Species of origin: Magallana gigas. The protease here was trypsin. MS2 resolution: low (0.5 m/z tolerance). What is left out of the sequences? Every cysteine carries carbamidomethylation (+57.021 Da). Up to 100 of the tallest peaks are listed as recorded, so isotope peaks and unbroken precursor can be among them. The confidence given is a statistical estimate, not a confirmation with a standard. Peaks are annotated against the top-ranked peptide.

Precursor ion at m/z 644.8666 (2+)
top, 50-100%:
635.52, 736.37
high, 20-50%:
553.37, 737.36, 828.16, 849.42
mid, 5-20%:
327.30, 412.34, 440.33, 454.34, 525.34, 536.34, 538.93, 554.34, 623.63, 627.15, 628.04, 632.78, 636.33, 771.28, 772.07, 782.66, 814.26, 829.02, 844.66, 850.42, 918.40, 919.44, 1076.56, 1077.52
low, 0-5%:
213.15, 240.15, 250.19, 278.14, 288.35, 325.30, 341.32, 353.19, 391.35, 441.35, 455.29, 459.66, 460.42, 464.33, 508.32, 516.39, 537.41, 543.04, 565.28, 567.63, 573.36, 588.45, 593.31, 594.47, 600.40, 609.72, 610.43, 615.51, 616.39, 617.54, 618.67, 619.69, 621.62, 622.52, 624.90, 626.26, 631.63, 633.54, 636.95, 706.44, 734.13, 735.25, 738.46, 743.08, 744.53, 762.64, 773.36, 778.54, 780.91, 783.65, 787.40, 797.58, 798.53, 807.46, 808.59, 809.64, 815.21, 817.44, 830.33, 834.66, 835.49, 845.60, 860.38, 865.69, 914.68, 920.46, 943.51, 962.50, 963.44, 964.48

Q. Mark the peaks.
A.
ion	m/z
y6+	736.37
y7+ +L	849.42
y8+ +I	962.50
y9+ +N	1076.56
y9++	538.93
b2+ +LV	213.15
b3+ +N	327.30
b4+ +I	440.33
b5+ +L	553.37
b5-NH3+	536.34
a4+	412.34
a5+	525.34
precursor-H2O++	635.52
b4+ 13C	441.35
b5-NH3+ 13C	537.41
b5+ 13C	554.34
y6+ 13C	737.36
y7+ 13C	850.42
y8+ 13C	963.44
y9+ 13C	1077.52

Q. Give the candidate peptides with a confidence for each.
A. LVNILPFESTR (confident, 99%)

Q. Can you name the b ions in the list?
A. b2, b3, b4 and b5.

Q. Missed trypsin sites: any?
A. Count: 0.